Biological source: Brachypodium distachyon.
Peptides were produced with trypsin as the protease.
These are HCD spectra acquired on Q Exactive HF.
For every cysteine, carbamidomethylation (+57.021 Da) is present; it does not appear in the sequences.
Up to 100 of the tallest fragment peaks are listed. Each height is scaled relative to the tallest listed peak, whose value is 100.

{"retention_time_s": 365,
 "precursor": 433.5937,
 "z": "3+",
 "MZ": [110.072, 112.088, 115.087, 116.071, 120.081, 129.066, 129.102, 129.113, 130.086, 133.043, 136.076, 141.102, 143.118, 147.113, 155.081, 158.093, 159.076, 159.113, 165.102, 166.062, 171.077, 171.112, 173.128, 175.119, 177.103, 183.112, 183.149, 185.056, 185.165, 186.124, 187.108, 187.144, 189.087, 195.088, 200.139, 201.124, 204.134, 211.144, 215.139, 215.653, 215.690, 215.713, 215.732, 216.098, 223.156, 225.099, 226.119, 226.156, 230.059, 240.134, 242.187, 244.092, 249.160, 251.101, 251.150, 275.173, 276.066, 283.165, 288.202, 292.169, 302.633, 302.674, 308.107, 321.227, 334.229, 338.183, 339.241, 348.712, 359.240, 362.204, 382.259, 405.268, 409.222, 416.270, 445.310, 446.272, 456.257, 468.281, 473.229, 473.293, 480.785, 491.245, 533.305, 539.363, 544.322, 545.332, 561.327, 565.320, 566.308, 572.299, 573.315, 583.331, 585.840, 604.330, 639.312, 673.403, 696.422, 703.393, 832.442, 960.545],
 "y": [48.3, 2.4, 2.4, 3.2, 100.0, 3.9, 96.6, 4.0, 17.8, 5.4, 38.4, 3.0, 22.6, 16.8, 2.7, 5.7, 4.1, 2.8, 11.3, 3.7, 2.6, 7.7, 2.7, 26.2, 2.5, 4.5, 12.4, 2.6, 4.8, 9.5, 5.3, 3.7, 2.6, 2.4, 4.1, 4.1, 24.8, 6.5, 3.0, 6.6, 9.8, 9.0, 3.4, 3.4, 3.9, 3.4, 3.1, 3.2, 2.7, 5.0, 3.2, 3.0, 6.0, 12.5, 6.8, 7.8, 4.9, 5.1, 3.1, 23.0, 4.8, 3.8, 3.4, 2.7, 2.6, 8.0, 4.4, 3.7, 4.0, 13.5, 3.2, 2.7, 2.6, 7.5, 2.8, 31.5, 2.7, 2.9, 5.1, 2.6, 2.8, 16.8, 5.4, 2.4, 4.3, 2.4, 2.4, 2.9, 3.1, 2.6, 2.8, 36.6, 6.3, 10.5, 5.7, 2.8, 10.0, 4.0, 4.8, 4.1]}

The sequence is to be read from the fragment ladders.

The neutral mass of the precursor (m/z 433.5937, 3+) is 1297.759 Da.

y ladder, starting at 19.018 for water plus a proton, read from the C-terminus:
y1 147.113: +128.095 = K
y2 204.134: +57.021 = G
y3 275.173: +71.039 = A
y4 362.204: +87.031 = S
y5 491.245: +129.041 = E
y6 604.330: +113.085 = L/I
y7 703.393: +99.063 = V
y8 832.442: +129.049 = E
y9 960.545: +128.103 = K
Last y -> MH+ (whole peptide): 338.22 = an unassigned stretch

b ladder, read from the N-terminal end, beginning with a proton (1.007):
b2 226.156: +225.149 = a gap consistent with K + P
b3 339.241: +113.085 = L/I

Sequence with mass gaps: [225.149 Da]LKEVLESAGK. L = Leu or Ile.

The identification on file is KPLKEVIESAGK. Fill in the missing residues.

KP weighs 225.148, for the gap of 225.149.
Its calculated mass is 1297.761 Da, and the precursor gives 1297.759.

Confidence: high
Assignments:
  129.10 y1-H2O+
  204.13 y2+
  130.09 y1-NH3+
  147.11 y1+
  491.25 y5+
  362.20 y4+
  604.33 y6+
  186.12 y2-H2O+
  275.17 y3+
  585.84 y11++
  187.11 y2-NH3+
  832.44 y8+
  339.24 b3+
  960.55 y9+
  703.39 y7+
  226.16 b2+
  321.23 b3-H2O+